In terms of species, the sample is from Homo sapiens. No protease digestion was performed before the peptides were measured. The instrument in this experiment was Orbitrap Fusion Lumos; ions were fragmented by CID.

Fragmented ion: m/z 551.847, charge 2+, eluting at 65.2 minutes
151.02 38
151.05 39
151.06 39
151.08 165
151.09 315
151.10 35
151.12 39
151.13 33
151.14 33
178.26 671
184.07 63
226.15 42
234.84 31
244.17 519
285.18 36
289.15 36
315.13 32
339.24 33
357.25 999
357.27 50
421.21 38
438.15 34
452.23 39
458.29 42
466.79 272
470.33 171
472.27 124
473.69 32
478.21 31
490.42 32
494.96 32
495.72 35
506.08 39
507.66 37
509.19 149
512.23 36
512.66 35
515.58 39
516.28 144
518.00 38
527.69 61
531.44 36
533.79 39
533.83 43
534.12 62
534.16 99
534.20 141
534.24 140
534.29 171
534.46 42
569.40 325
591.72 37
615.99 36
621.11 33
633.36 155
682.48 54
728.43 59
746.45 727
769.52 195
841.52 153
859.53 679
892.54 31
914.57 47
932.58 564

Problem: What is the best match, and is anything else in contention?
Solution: AVYSLVLIPK (very strong)

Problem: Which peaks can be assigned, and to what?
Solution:
- 244.17: y2
- 357.25: y3
- 470.33: y4
- 569.40: y5
- 682.48: y6
- 769.52: y7
- 932.58: y8
- 466.79: y8 2+
- 421.21: b4
- 534.29: b5
- 633.36: b6
- 746.45: b7
- 859.53: b8
- 226.15: y2-H2O
- 339.24: y3-H2O
- 914.57: y8-H2O
- 516.28: b5-H2O
- 728.43: b7-H2O
- 841.52: b8-H2O

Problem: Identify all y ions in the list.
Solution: y2, y3, y4, y5, y6, y7 and y8.

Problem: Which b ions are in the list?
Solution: b4, b5, b6, b7 and b8.

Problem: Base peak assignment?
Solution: The peak at m/z 357.25 is assigned to y3, which represents the last 3 residues (IPK), charge 1+.